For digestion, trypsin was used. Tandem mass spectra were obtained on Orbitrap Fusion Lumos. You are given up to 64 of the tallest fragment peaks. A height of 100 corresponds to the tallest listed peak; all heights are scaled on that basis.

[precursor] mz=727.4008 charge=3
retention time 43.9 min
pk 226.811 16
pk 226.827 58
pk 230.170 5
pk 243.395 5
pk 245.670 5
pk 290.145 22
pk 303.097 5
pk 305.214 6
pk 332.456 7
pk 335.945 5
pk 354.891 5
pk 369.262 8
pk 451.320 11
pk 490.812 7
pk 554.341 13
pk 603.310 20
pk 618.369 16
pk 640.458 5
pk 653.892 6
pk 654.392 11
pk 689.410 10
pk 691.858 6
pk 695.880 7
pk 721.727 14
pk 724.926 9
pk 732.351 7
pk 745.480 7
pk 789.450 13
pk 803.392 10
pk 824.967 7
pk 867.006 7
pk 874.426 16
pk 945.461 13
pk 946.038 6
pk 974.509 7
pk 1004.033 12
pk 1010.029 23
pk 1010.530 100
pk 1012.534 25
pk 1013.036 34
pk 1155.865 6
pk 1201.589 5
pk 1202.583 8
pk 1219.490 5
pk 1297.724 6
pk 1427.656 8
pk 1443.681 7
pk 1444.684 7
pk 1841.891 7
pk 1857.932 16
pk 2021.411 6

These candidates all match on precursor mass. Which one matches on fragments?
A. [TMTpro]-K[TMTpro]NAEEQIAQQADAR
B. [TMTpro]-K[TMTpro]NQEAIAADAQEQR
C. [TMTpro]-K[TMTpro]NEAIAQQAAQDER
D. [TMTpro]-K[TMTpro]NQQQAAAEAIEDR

Choice D, [TMTpro]-K[TMTpro]NQQQAAAEAIEDR. Totals of matched b and y ions: 2 for A, 3 for B, 3 for C and 17 for D.

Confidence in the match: 0.99
Assigned peaks: 290.145 [y2], 603.310 [y5], 618.369 [b5 2+], 874.426 [y8], 721.727 [parent-NH3 3+], 945.461 [y9], 789.450 [b9 2+], 554.341 [b4 2+], 803.392 [y7], 689.410 [b7 2+], 724.926 [b8 2+], 369.262 [b1 2+], 732.351 [y6], 1444.684 [y13 iso1], 1443.681 [y13], 824.967 [b10 2+], 653.892 [b6 2+], 946.038 [b12 2+], 305.214 [tag ion], 1201.589 [y11]